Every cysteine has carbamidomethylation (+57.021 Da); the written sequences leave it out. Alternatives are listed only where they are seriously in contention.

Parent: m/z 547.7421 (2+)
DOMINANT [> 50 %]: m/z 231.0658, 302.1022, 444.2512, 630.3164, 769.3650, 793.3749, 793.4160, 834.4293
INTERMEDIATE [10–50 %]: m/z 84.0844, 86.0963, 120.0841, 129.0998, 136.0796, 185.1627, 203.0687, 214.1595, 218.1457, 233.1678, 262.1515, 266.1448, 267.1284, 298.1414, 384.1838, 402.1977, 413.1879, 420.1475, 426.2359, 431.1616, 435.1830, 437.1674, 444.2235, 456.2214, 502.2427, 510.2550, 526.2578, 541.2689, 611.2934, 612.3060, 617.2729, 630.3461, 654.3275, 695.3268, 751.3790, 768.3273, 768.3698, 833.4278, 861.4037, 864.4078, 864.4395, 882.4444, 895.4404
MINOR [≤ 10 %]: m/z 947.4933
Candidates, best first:
  DDAYWPEAK (confidence 99%)
Elemental formula: C50H67N11O17 | Error: -1.8 ppm | Intensity explained: 29% | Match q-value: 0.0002 | Source protein: Scaffold attachment factor B1 (SAFB, Q15424) | Residues: 720-728 | Taxon: Homo sapiens
Annotation:
y4: 444.25
y5: 630.32
b3: 302.10
y6: 793.37
a2: 203.07
y7: 864.44
y5-H2O: 612.31
y2: 218.15
internal PEA: 298.14
y4-H2O: 426.24

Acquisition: Taxon: Homo sapiens. The sample: strain: induced pluripotent stem cell line 606A1, passage 46; material: cell lysate. The protease here was trypsin. These spectra were measured on TripleTOF 5600.